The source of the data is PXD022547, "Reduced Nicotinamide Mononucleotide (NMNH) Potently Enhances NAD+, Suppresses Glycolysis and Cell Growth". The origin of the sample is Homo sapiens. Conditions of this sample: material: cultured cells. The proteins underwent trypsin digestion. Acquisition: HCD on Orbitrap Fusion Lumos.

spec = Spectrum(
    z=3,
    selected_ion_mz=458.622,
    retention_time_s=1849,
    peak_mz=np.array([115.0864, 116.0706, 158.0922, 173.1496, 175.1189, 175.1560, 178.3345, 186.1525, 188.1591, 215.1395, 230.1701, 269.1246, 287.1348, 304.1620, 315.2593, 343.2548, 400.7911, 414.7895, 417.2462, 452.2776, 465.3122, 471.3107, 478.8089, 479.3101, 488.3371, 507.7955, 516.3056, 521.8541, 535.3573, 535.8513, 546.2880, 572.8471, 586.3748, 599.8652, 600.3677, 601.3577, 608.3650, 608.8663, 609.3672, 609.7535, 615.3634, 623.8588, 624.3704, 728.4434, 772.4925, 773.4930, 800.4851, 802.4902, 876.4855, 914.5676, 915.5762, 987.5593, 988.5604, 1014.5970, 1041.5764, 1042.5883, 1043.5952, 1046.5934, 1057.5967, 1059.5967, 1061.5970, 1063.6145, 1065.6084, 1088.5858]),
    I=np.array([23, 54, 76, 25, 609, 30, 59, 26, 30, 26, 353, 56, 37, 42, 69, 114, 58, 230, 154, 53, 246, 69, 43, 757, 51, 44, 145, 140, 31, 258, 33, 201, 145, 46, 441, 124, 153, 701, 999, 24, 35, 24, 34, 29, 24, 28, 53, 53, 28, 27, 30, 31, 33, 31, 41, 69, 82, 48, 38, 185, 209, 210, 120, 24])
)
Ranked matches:
1. (+229.16)-LQK(+229.16)EIER - 90%
2. (+229.16)-IQK(+229.16)ELER - 5%
Modifications: a TMT 6/10/11-plex tag on the N-terminus and a TMT 6/10/11-plex tag on K3
Elemental formula: C55[13C]8H110N14[15N]2O17
Intensity explained: 43%
Bond coverage: 6 of 6
Measured neutral mass: 1372.844 Da
Residues the ladder does not order: none
What each peak is (first sequence):
mz,ion
158.09,y_1-NH3
175.12,y_1
230.17,intact tag
287.13,y_2-NH3
304.16,y_2
315.26,a_1
343.25,b_1
414.79,b_3++
417.25,y_3
452.28,y_5++
471.31,b_2
479.31,b_4++
507.80,y_6-NH3++
516.31,y_6++
535.85,b_5++
546.29,y_4
600.37,b_6++
615.36,int QK(+229.16)E